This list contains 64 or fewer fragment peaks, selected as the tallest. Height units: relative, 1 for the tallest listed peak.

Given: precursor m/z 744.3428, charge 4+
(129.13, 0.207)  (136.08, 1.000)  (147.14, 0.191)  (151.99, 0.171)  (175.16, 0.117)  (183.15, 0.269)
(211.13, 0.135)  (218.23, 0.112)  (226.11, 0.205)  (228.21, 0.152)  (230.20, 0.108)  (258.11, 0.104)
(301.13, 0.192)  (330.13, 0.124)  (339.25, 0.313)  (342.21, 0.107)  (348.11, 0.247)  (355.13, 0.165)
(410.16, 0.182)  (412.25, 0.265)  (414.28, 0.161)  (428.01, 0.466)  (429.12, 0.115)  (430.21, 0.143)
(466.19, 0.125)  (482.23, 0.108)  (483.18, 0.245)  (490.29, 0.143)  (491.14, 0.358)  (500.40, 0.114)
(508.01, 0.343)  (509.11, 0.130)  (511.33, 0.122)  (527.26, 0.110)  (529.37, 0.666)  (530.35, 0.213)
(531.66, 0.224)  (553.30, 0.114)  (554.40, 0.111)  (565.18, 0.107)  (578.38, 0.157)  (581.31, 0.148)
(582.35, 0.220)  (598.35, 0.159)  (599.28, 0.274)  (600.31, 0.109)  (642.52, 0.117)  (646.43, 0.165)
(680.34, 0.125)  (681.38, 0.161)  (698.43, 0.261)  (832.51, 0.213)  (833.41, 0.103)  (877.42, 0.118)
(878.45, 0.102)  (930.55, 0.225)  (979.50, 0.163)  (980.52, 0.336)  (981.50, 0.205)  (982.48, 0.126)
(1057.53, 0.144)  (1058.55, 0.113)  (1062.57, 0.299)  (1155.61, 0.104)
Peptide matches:
  QENGAVVPLQAGDGEEGPAPQPHS(ph)PPSTK (confidence 65%)
  QENGAVVPLQAGDGEEGPAPQPHSPPST(ph)K (confidence 15%)
  QENGAVVPLQAGDGEEGPAPQPHSPPS(ph)TK (confidence 10%)
Fragment assignments for the first candidate: y1-H2O (129.13); y1 (147.14); a2 or y2-H2O (230.20); b2 (258.11); b3-NH3 (355.13); y4-H2O (414.28); b5-H2O (482.23); b5 (500.40); y5-H2O (511.33); y5 (529.37); y5 13C (530.35); y10++ (578.38); b6-H2O (581.31); b6-NH3 (582.35); y6-H3PO4 (598.35); b6 (599.28); b6 13C (600.31); b7-NH3 (681.38); b7 (698.43); y8-H3PO4 (832.51); y7 (833.41); y8 (930.55); y10-H3PO4 (1057.53); y9 (1058.55); b22-H2O++ (1062.57); y10 (1155.61)

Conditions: The sample derives from Mus musculus. Tandem mass spectra were obtained on Orbitrap Fusion Lumos. Fragment tolerance: 0.5 m/z.